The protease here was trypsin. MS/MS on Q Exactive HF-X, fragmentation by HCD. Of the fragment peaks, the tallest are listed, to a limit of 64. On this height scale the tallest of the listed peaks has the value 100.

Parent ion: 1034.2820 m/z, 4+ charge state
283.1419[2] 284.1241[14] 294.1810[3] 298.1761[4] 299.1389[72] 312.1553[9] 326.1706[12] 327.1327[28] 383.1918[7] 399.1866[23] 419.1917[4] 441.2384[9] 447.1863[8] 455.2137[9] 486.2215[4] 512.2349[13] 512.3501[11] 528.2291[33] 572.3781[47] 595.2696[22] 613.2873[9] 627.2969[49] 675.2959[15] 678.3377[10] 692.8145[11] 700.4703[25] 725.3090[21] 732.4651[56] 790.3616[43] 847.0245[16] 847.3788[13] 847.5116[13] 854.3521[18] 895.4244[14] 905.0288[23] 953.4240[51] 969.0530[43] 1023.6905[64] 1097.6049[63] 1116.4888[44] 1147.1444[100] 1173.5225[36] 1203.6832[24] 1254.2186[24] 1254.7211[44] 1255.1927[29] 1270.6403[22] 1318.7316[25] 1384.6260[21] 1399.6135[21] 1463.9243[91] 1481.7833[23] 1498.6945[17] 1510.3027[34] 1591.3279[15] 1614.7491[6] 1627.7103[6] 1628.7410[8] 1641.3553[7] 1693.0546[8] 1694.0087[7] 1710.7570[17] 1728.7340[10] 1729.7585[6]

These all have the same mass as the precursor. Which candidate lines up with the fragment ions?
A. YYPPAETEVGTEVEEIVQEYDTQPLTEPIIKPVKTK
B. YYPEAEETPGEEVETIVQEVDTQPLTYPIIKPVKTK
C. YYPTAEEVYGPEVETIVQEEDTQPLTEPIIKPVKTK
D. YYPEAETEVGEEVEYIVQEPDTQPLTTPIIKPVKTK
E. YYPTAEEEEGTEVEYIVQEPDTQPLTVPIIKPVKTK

Candidate C.

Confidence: 99%
Annotation: internal-GPE (284.12), a2 (299.14), internal-PEV (326.17), b2 (327.13), internal-GPEV (383.19), internal-PTAE (399.19), internal-PLTE (441.24), internal-YGPE (447.19), internal-PEVE (455.21), internal-VQEE (486.22), y9(2+) (512.35), internal-PTAEE (528.23), y5 (572.38), internal-PTAEEV (627.30), y6 (700.47), b6 (725.31), y13(2+) (732.47), y15(2+) (847.02), b7 (854.35), b8 (953.42), y17(2+) (969.05), y9 (1023.69), y19(2+) (1097.60), b9 (1116.49), y20(2+) (1147.14), b10 (1173.52), y21(2+) (1203.68), y22(2+) (1254.22), y22(2+) M+1 (1254.72), y23(2+) (1318.73), b12 (1399.61), y13 (1463.92), b13 (1498.69), y28(2+) (1591.33), b14 (1627.71), y15 (1693.05), b15-18 (1710.76), b15 (1728.73)